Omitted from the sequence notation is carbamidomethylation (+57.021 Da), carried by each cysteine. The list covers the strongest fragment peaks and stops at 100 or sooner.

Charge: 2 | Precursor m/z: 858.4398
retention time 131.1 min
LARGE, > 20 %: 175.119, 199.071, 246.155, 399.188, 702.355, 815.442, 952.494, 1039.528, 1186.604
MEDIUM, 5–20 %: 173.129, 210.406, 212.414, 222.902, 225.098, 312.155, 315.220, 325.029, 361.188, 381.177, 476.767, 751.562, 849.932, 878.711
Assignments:
m/z 175.119: y1
m/z 246.155: y2
m/z 361.188: y3
m/z 702.355: y7
m/z 815.442: y8
m/z 952.494: y9
m/z 1039.528: y10
m/z 1186.604: y11
m/z 199.071: b2-H2O
m/z 312.155: b3-H2O
m/z 399.188: b4-H2O
m/z 849.932: parent-NH3²⁺
m/z 225.098: int. SH
Candidate: ESLSLFSHLANVGDAR
Chance of being right: 0.99
PTMs: none
Theoretical neutral mass: 1714.8638 Da
Mass error: +0.7 ppm
Backbone bonds with an ion: 8 of 15
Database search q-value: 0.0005
Organism: Cupriavidus metallidurans
Termini: one end was not made by the enzyme
Residues the ladder does not order: E1-L5, A10-G13

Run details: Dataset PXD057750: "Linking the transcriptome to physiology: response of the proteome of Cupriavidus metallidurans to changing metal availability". The sample material stems from Cupriavidus metallidurans CH34. Experimental condition: medium: Tris-buffered mineral salt medium with sodium gluconate. Protein digestion was performed with trypsin. Peptides were fragmented with HCD and the spectra were recorded on Orbitrap Exploris 480.